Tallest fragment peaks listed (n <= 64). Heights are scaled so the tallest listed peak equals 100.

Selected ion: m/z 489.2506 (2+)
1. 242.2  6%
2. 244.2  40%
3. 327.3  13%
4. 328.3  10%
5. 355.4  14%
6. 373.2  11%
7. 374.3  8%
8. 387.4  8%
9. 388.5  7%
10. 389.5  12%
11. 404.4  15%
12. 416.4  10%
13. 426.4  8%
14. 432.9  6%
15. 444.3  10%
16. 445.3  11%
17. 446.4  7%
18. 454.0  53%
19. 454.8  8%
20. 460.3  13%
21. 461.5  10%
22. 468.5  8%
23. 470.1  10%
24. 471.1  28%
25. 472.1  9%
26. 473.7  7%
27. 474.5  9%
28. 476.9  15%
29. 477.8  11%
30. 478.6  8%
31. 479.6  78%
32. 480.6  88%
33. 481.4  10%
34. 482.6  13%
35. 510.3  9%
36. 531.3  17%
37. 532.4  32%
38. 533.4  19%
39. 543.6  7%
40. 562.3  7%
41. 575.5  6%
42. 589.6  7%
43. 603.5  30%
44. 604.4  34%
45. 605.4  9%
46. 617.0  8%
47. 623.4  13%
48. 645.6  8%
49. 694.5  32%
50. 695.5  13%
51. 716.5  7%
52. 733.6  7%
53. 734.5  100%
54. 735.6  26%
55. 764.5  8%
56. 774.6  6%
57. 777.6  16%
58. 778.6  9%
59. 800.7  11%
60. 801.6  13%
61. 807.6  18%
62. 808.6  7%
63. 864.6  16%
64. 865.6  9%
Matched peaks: 244.2 y2+; 416.4 y4+; 531.3 y5+; 694.5 y6+; 807.6 y7+; 404.4 y7++; 864.6 y8+; 432.9 y8++; 734.5 b7+; 716.5 b7-H2O+; 480.6 p-H2O++; 695.5 y6+ isotope; 735.6 b7+ isotope; 808.6 y7+ isotope; 865.6 y8+ isotope
Plausible peptides:
- LGLYDGDPK - 0.99
Precursor mass error: +0.1 ppm
Share of listed intensity explained: 38%
Backbone bonds with an ion: 6 of 8
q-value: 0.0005
Precursor neutral mass: 976.487 Da
Order not shown by the fragments: G6-D7, P8-K9

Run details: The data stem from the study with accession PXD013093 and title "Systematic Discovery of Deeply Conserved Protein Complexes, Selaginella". The biological material was derived from Selaginella moellendorffii. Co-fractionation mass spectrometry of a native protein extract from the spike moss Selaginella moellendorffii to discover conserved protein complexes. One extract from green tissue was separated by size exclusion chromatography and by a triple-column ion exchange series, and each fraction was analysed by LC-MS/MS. Sample conditions: run type: fraction series; material: green tissue; extract: native protein extract, size exclusion chromatography; fraction: SEC fraction 23. The digesting enzyme was trypsin. Measurements were performed with Orbitrap Fusion Lumos as the instrument. Fragment masses are of low resolution, good to about 0.5 m/z.